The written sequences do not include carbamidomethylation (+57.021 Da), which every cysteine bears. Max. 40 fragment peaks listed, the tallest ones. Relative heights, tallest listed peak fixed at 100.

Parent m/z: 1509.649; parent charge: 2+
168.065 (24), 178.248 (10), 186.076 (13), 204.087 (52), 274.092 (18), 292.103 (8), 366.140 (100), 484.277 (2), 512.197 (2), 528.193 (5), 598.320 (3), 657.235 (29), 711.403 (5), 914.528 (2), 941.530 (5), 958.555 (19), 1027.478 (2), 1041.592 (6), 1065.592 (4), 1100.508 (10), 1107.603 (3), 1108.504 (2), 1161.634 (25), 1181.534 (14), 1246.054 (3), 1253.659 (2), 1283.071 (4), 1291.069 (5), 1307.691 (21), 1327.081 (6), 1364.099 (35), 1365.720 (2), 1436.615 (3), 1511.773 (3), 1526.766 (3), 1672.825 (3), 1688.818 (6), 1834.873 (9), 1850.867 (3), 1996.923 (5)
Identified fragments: 168.065 (ox HexNAc-2H2O), 186.076 (ox HexNAc-H2O), 204.087 (ox HexNAc), 274.092 (ox NeuAc-H2O), 292.103 (ox NeuAc), 366.140 (ox HexHexNAc), 484.277 (b5), 512.197 (ox HexHexNAcFuc), 528.193 (ox Hex2HexNAc), 598.320 (b6), 657.235 (ox HexHexNAcNeuAc), 711.403 (b7), 958.555 (Y0), 1161.634 (Y1), 1307.691 (Y1+Fuc), 1526.766 (Y3), 1688.818 (Y4), 1850.867 (Y5)
Match: TPLTAN[Glycan:HexNAc4Hex5Fuc1NeuAc1]ITK (highly likely, 90%)
Elemental formula: C121H204N16O71 | Stretches of unproven order: T1-A5, T8-K9

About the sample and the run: The sample was taken from Homo sapiens. Proteolysis was carried out with trypsin. Fragmentation by HCD; spectra measured on Orbitrap Fusion Lumos.